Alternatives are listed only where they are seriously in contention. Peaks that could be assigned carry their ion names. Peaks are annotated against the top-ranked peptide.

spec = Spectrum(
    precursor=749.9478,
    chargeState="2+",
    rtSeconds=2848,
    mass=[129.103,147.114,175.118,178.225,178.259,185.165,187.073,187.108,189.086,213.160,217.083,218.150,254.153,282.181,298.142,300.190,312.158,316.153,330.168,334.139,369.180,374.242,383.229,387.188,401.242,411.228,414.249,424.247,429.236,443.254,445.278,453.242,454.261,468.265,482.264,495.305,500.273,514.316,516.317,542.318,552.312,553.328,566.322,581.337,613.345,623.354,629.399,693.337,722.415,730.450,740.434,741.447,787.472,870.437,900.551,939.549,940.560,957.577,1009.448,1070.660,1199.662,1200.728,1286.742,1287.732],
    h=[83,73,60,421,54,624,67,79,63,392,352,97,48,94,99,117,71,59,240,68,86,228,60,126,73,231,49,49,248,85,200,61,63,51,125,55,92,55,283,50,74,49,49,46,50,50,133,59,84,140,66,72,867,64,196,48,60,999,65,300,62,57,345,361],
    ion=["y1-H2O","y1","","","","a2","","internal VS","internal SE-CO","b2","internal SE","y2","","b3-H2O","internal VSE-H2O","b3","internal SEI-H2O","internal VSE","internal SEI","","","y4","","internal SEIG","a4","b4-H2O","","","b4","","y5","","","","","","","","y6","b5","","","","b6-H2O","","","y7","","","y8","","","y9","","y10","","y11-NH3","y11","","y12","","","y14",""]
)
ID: LVSEIGIGTIAAGVAK [99%]
Precursor error: +2.9 ppm; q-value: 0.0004; Neutral mass: 1497.881 Da

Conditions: Sample: Pyropia haitanensis. Sample details: material: thalli; treatment: desiccation to 5% relative water content. The protease used was trypsin. Peptides were fragmented with HCD and the spectra were recorded on Orbitrap Fusion Lumos.